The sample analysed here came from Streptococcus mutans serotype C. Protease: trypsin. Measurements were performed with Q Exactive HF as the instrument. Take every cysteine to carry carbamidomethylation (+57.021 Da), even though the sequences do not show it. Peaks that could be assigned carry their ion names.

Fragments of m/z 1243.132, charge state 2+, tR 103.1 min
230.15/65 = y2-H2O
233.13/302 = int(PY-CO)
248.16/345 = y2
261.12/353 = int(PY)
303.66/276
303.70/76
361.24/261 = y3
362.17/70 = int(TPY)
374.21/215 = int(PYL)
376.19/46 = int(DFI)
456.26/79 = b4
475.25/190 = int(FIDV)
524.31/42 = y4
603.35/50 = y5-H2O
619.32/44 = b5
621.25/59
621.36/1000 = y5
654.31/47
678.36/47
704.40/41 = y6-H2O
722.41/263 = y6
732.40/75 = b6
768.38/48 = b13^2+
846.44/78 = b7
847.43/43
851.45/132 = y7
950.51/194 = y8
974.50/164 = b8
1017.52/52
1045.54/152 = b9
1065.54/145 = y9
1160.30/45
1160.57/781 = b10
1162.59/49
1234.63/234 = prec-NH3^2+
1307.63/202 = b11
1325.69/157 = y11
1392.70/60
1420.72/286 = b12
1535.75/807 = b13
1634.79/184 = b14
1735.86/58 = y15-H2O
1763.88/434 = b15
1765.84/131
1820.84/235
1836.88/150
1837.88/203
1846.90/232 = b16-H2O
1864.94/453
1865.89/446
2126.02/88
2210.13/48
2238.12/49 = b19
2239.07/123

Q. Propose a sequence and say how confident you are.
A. AIRDYLNQADFIDVETPYLTK (prob. 99%)

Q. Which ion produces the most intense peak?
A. The annotation at m/z 621.36 is y5, which stands for the last 5 residues (PYLTK), charge 1+.

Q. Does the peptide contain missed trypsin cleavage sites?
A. 1 skipped, after R3.

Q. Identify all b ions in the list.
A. b4, b5, b6, b7, b8, b9, b10, b11, b12, b13, b14, b15 and b19.